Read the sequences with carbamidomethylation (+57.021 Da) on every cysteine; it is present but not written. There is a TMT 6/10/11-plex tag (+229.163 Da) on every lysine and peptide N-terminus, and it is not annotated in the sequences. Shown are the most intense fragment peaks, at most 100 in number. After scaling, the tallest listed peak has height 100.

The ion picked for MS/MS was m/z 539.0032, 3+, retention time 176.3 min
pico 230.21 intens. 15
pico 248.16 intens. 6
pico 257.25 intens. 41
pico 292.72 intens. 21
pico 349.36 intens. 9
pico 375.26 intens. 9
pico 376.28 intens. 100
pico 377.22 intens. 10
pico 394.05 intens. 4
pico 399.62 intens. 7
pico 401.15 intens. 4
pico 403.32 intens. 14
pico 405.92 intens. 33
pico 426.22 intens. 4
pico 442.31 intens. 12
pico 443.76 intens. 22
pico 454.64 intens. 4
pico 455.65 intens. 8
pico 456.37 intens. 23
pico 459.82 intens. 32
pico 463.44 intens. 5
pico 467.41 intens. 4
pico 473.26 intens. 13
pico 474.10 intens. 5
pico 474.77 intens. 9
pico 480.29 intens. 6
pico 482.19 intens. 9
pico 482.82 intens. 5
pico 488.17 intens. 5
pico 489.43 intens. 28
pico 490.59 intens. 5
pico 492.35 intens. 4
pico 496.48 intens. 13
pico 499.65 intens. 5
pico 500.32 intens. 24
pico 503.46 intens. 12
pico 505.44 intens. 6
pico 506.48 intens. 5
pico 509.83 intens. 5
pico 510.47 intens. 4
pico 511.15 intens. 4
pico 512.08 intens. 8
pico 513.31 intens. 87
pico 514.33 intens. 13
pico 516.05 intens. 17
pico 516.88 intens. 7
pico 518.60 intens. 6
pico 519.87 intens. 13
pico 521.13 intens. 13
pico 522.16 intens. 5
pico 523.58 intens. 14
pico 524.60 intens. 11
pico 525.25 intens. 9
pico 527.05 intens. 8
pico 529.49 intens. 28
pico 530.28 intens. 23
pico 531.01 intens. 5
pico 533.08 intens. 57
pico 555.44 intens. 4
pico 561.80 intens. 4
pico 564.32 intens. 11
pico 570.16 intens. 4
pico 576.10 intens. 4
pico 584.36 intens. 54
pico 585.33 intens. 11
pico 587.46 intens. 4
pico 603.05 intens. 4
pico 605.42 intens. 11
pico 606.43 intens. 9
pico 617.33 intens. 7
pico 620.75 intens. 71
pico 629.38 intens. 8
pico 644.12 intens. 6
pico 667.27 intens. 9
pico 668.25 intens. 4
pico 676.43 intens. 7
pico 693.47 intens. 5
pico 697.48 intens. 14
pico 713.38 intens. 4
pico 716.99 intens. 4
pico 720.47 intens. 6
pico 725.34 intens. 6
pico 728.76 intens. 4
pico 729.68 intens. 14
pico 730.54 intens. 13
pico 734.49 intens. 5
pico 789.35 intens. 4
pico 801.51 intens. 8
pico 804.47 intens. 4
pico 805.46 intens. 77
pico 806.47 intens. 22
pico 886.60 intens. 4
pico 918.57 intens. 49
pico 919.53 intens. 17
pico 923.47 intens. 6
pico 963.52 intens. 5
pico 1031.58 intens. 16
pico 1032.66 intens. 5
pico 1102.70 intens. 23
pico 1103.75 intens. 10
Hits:
1. VYIAELLAHK (almost certain)
Mass error: -2.0 ppm
Cleavages seen: 8 of 9
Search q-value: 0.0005
Source protein: Serum paraoxonase/arylesterase 1 (Pon1, P55159)
Residues: 235-244
Peptide ends: one end was not made by the enzyme
Identified fragments: y_1 376.28, y_2 513.31, b_5 805.46, b_9++ 620.75, prec-H2O+++ 533.08, y_3 584.36, b_6 918.57, y_2++ 257.25, y_5++ 405.92, b_6++ 459.82, b_8 1102.70, b_5 isotope 806.47, y_3++ 292.72, b_6 isotope 919.53, b_7 1031.58, y_4 697.48, b_5++ 403.32, y_2 isotope 514.33, y_3 isotope 585.33, b_3 605.42, b_8 isotope 1103.75, y_1 isotope 377.22, y_4++ 349.36, y_8+++ 375.26, b_4 676.43, b_7 isotope 1032.66, b_2 492.35

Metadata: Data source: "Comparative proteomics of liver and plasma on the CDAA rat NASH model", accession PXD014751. The sample was obtained from Rattus norvegicus. Sample details: strain: Han Wistar (RjHan:WI); time: 12 weeks on diet; diet: CDAA and CSAA animals mixed in one TMT plex. The proteins were cleaved with trypsin. Which instrument and fragmentation? Orbitrap Fusion Lumos and CID. MS2 resolution: low (0.5 m/z tolerance).